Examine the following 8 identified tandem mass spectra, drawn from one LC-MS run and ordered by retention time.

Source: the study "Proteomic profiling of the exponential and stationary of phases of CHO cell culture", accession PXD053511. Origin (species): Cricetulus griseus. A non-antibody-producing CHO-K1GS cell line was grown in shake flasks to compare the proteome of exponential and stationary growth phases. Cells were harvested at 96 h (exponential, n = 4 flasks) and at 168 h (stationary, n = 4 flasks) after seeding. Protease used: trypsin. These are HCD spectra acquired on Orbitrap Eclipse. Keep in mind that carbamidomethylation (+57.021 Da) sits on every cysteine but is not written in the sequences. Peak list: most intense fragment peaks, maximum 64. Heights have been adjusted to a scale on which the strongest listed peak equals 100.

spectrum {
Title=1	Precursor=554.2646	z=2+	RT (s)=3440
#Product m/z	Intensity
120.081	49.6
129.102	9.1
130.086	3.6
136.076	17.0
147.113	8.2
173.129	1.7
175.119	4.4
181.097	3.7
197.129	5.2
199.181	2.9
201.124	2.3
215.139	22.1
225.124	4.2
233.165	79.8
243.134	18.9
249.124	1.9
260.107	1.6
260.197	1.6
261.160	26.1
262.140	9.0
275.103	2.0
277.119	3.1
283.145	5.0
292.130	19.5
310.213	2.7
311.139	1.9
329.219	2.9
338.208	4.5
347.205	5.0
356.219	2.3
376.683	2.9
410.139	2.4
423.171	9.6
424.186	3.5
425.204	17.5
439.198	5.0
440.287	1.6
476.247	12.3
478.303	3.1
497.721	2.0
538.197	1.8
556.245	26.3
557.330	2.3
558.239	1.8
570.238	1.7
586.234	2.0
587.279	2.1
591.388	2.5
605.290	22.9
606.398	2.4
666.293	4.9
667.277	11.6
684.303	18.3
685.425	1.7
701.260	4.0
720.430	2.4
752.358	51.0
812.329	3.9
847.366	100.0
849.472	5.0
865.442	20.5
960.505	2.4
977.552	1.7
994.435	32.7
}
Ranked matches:
1. LFYQMYDK, very strong
Interpreted peaks: 120.081 -> immonium F, 129.102 -> y1-H2O+, 130.086 -> y1-NH3+, 136.076 -> immonium Y, 147.113 -> y1+, 233.165 -> a2+, 260.107 -> internal-QM, 261.160 -> b2+, 262.140 -> y2+, 283.145 -> internal-FY-CO, 292.130 -> internal-YQ, 311.139 -> internal-FY, 410.139 -> internal-MYD, 423.171 -> internal-YQM, 424.186 -> y6++, 425.204 -> y3+, 439.198 -> internal-FYQ, 497.721 -> y7++, 538.197 -> internal-QMYD, 556.245 -> y4+, 570.238 -> internal-FYQM, 586.234 -> internal-YQMY, 666.293 -> b5-NH3+, 667.277 -> y5-NH3+, 684.303 -> y5+, 847.366 -> y6+, 994.435 -> y7+

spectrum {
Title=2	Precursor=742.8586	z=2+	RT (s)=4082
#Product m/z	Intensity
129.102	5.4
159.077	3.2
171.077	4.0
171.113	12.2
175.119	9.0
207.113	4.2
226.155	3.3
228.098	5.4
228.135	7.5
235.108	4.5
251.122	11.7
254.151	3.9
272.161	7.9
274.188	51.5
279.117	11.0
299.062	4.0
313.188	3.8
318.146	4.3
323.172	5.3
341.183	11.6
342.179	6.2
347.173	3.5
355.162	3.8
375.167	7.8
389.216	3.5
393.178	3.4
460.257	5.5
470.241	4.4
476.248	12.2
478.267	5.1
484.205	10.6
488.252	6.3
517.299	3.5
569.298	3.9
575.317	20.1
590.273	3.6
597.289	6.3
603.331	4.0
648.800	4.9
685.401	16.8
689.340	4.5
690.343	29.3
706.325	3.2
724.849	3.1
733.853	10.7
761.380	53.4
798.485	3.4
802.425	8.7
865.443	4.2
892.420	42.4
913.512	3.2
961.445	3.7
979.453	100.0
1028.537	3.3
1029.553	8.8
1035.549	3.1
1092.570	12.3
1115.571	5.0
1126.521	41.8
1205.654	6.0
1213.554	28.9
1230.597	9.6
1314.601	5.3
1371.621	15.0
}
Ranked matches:
1. IGTSFSMADVSDVR, very strong
Interpreted peaks: 159.077 -> internal-GT, 171.113 -> b2+, 175.119 -> y1+, 207.113 -> internal-SF-CO, 235.108 -> internal-SF, 254.151 -> b3-H2O+, 272.161 -> b3+, 274.188 -> y2+, 341.183 -> b4-H2O+, 389.216 -> y3+, 393.178 -> internal-GTSF, 476.248 -> y4+, 488.252 -> b5-H2O+, 575.317 -> y5+, 648.800 -> y12-H2O++, 690.343 -> y6+, 706.325 -> b7-H2O+, 733.853 -> precursor-H2O++, 761.380 -> y7+, 892.420 -> y8+, 961.445 -> y9-H2O+, 979.453 -> y9+, 1126.521 -> y10+, 1213.554 -> y11+, 1314.601 -> y12+, 1371.621 -> y13+
Probably co-isolated: INNINILVCTPGR (2+, m/z 742.41): 228.135 -> b2+, 342.179 -> b3+, 590.273 -> y5+, 689.340 -> y6+, 802.425 -> y7+, 1029.553 -> y9+

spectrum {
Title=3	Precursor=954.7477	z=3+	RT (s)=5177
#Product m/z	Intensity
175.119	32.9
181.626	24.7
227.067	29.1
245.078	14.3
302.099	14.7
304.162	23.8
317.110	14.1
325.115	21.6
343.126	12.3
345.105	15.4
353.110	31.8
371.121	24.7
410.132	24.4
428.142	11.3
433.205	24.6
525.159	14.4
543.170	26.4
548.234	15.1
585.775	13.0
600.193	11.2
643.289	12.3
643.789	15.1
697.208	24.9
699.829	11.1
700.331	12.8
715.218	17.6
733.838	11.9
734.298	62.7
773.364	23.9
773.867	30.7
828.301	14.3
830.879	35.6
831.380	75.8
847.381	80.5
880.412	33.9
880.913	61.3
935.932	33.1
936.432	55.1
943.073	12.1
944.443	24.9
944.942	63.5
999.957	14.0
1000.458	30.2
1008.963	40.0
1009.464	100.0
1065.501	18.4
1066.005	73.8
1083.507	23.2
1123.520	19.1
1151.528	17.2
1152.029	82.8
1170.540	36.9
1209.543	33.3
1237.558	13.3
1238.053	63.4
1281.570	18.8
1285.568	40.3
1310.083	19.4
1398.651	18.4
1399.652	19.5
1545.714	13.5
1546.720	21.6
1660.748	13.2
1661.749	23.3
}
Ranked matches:
1. EDGSGDGDLEQVDFIDSHVLGEDEER, very strong
Interpreted peaks: 175.119 -> y1+, 227.067 -> b2-H2O+, 245.078 -> b2+, 302.099 -> b3+, 304.162 -> y2+, 317.110 -> internal-DGSG, 345.105 -> internal-GDGD, 371.121 -> b4-H2O+, 428.142 -> b5-H2O+, 433.205 -> y3+, 543.170 -> b6-H2O+, 548.234 -> y4+, 585.775 -> y10++, 600.193 -> b7-H2O+, 643.289 -> y11++, 643.789 -> y11++ isotope, 699.829 -> y12++, 700.331 -> y12++ isotope, 715.218 -> b8-H2O+, 734.298 -> y6+, 773.364 -> y13++, 773.867 -> y13++ isotope, 828.301 -> b9-H2O+, 830.879 -> y14++, 847.381 -> y7+, 880.412 -> y15++, 880.913 -> y15++ isotope, 935.932 -> y16-NH3++, 936.432 -> y16-NH3++ isotope, 944.443 -> y16++, 999.957 -> y17-H2O++, 1000.458 -> y17-NH3++, 1008.963 -> y17++, 1065.501 -> y18++, 1083.507 -> y9+, 1151.528 -> y20++, 1170.540 -> y10+, 1237.558 -> y22++, 1285.568 -> y11+, 1398.651 -> y12+, 1399.652 -> y12+ isotope, 1545.714 -> y13+, 1546.720 -> y13+ isotope, 1660.748 -> y14+, 1661.749 -> y14+ isotope

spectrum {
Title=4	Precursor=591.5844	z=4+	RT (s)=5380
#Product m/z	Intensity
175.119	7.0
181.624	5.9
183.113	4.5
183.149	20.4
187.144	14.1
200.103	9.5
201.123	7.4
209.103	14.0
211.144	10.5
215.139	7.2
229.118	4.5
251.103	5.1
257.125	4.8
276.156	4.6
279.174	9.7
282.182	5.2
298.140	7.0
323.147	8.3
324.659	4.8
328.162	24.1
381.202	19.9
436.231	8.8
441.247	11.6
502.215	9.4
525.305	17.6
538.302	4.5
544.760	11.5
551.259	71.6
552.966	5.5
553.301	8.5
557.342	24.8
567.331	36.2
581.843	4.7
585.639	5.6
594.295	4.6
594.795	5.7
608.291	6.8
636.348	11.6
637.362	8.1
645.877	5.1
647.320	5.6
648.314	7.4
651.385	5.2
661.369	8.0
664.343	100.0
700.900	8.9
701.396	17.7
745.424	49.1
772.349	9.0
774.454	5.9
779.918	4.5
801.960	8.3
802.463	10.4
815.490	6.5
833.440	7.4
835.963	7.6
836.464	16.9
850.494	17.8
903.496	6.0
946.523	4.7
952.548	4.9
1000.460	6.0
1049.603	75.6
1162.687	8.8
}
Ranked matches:
1. AHNIDIPIAQQIPHIEALLEK, very strong
Interpreted peaks: 183.149 -> internal-IP-CO, 200.103 -> internal-AQ, 201.123 -> internal-ID-CO, 209.103 -> b2+, 211.144 -> internal-IP, 229.118 -> internal-ID, 257.125 -> internal-QQ, 276.156 -> y2+, 282.182 -> internal-PIA, 323.147 -> b3+, 328.162 -> internal-AQQ, 381.202 -> b7++, 436.231 -> b4+, 441.247 -> internal-IAQQ, 525.305 -> y9++, 538.302 -> internal-PIAQQ, 551.259 -> b5+, 567.331 -> y15+++, 581.843 -> y10++, 636.348 -> a6+, 637.362 -> y11-NH3++, 645.877 -> y11++, 647.320 -> b6-NH3+, 651.385 -> internal-PIAQQI, 661.369 -> internal-PHIEAL, 664.343 -> b6+, 700.900 -> y12-H2O++, 701.396 -> y12-NH3++, 745.424 -> y13++, 801.960 -> y14++, 802.463 -> y14++ isotope, 815.490 -> y7+, 850.494 -> y15++, 952.548 -> y8+, 1049.603 -> y9+, 1162.687 -> y10+

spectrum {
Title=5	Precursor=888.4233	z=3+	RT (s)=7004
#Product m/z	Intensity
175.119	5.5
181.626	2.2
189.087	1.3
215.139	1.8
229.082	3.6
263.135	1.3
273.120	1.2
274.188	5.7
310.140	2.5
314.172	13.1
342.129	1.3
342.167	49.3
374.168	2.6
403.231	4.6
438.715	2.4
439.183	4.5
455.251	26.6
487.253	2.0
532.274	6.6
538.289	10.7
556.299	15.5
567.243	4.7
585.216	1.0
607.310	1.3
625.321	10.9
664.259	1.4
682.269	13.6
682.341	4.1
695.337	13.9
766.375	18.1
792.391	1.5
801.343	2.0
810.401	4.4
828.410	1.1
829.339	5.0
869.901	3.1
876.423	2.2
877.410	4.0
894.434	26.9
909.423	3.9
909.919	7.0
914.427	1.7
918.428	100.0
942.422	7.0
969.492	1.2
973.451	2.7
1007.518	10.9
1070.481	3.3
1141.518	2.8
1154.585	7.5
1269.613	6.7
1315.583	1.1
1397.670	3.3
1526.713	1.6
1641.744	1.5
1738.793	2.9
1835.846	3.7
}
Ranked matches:
1. [Acetyl]-ADLLTSGQPPDEQDFIQAYEEVR, very strong
Interpreted peaks: 175.119 -> y1+, 189.087 -> internal-TS, 215.139 -> internal-LT, 229.082 -> b2+, 273.120 -> internal-SGQ, 274.188 -> y2+, 310.140 -> internal-PPD, 314.172 -> a3+, 342.129 -> internal-PDE, 342.167 -> b3+, 374.168 -> internal-TSGQ, 403.231 -> y3+, 438.715 -> y7-H2O++, 439.183 -> internal-PPDE, 455.251 -> b4+, 532.274 -> y4+, 538.289 -> b5-H2O+, 556.299 -> b5+, 567.243 -> internal-PPDEQ, 585.216 -> internal-PDEQD, 625.321 -> b6-H2O+, 682.269 -> internal-PPDEQD, 682.341 -> b7-H2O+, 695.337 -> y5+, 766.375 -> y6+, 810.401 -> b8-H2O+, 828.410 -> b8+, 869.901 -> y14++, 876.423 -> y7-H2O+, 877.410 -> y7-NH3+, 894.434 -> y7+, 909.423 -> y15-H2O++, 909.919 -> y15-NH3++, 918.428 -> y15++, 973.451 -> y16-H2O++, 1007.518 -> y8+, 1154.585 -> y9+, 1269.613 -> y10+, 1397.670 -> y11+, 1526.713 -> y12+, 1641.744 -> y13+, 1738.793 -> y14+, 1835.846 -> y15+

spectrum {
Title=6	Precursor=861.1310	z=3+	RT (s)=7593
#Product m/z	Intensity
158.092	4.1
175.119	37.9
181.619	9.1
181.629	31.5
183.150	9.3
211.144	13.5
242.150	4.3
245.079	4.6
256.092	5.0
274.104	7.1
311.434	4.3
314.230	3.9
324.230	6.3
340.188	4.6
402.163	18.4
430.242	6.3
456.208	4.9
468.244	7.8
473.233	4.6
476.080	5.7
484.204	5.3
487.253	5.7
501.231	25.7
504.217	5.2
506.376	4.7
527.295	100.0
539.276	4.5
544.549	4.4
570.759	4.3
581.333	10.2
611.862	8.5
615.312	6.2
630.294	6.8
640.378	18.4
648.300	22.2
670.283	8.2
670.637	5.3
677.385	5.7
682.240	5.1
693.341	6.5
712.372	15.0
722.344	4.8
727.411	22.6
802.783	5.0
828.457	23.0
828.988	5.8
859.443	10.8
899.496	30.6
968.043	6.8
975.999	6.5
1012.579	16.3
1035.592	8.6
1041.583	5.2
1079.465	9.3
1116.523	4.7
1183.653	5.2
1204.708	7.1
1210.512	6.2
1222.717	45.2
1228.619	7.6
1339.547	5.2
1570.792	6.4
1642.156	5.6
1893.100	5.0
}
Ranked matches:
1. DSAQVFPLEQLMPLLATSLPPASR, very strong
Interpreted peaks: 158.092 -> y1-NH3+, 175.119 -> y1+, 183.150 -> internal-PL-CO, 211.144 -> internal-PL, 242.150 -> internal-QL, 256.092 -> b3-H2O+, 274.104 -> b3+, 324.230 -> internal-PLL, 340.188 -> internal-PLE, 402.163 -> b4+, 430.242 -> y4+, 468.244 -> internal-PLEQ, 473.233 -> a5+, 484.204 -> b5-NH3+, 487.253 -> internal-FPLE, 501.231 -> b5+, 527.295 -> y5+, 581.333 -> internal-PLEQL, 611.862 -> y12++, 630.294 -> b6-H2O+, 640.378 -> y6+, 648.300 -> b6+, 677.385 -> y13++, 712.372 -> internal-PLEQLM, 727.411 -> y7+, 828.457 -> y8+, 899.496 -> y9+, 1012.579 -> y10+, 1204.708 -> y12-H2O+, 1222.717 -> y12+, 1228.619 -> b11+

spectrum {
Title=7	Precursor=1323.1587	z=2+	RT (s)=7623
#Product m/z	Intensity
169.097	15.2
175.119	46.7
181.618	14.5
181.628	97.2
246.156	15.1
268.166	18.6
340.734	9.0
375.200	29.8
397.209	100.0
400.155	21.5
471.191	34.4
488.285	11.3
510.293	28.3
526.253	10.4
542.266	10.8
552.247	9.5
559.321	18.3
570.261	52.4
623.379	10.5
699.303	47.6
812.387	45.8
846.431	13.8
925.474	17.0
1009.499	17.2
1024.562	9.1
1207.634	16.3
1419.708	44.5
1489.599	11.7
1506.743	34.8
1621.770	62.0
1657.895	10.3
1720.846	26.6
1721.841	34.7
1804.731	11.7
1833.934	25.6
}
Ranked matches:
1. [Acetyl]-MEPAVEILVDSPDVVYSAEAIEAR, very strong
Interpreted peaks: 169.097 -> internal-PA, 175.119 -> y1+, 246.156 -> y2+, 268.166 -> internal-PAV, 375.200 -> y3+, 397.209 -> internal-EPAV, 400.155 -> b3+, 471.191 -> b4+, 488.285 -> y4+, 510.293 -> internal-PAVEI, 542.266 -> a5+, 552.247 -> b5-H2O+, 559.321 -> y5+, 570.261 -> b5+, 623.379 -> internal-PAVEIL, 699.303 -> b6+, 812.387 -> b7+, 846.431 -> y8+, 925.474 -> b8+, 1009.499 -> y9+, 1207.634 -> y11+, 1419.708 -> y13+, 1506.743 -> y14+, 1621.770 -> y15+, 1720.846 -> y16+, 1721.841 -> y16+ isotope, 1833.934 -> y17+

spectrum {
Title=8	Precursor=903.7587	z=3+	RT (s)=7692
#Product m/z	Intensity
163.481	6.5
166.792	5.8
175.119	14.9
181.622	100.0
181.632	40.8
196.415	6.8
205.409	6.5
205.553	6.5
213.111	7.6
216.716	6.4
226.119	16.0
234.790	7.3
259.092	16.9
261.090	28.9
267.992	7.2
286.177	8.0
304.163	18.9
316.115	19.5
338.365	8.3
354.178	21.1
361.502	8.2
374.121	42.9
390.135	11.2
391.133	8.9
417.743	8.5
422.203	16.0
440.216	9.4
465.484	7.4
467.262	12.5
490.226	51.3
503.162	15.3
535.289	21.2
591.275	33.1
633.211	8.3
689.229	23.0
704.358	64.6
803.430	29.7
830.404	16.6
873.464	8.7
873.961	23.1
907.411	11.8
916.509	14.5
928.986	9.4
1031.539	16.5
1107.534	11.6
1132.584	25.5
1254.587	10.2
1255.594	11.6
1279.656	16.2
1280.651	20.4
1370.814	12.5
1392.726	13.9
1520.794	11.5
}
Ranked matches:
1. [Gln->pyro-Glu]-QMMEEGFQPQQLFTDLVLTGEER, very strong
Interpreted peaks: 175.119 -> y1+, 226.119 -> internal-QP, 259.092 -> internal-EE, 261.090 -> internal-ME, 304.163 -> y2+, 316.115 -> internal-EEG, 354.178 -> internal-QPQ, 374.121 -> b3+, 390.135 -> internal-MEE, 467.262 -> internal-PQQL, 490.226 -> y4+, 503.162 -> b4+, 591.275 -> y5+, 689.229 -> b6+, 704.358 -> y6+, 803.430 -> y7+, 873.464 -> y15++, 916.509 -> y8+, 928.986 -> y16-NH3++, 1031.539 -> y9+, 1132.584 -> y10+, 1279.656 -> y11+, 1280.651 -> y11+ isotope, 1392.726 -> y12+, 1520.794 -> y13+